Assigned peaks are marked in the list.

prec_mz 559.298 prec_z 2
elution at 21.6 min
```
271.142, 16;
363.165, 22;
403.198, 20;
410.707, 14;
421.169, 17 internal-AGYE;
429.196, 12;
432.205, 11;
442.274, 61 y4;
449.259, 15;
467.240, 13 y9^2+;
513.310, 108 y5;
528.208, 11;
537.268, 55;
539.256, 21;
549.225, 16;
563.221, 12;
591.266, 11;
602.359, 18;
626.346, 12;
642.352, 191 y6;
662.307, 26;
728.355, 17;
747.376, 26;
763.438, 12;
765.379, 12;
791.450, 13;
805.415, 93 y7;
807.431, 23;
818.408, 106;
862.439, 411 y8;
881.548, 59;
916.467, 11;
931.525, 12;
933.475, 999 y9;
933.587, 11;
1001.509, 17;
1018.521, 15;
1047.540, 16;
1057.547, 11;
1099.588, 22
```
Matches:
1) AIAGYEAGLRP (99%)
Mods: none | Explained intensity: 74% | Backbone bonds with an ion: 6 of 10 | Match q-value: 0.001 | Protein: Uncharacterized protein (PDIGIT_LOCUS10396, A0A9W4ULX9) | Protein's organism: Periconia digitata | Order not shown by the fragments: A1-I2, G8-P11

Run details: Sample organism: Periconia digitata. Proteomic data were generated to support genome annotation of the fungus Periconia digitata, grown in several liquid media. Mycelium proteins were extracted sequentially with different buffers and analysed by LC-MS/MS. Sample conditions: strain: Y3 (CNCM I-4278); material: mycelium. The peptides come from proteins digested with trypsin. Mass spectrometer used: timsTOF Pro.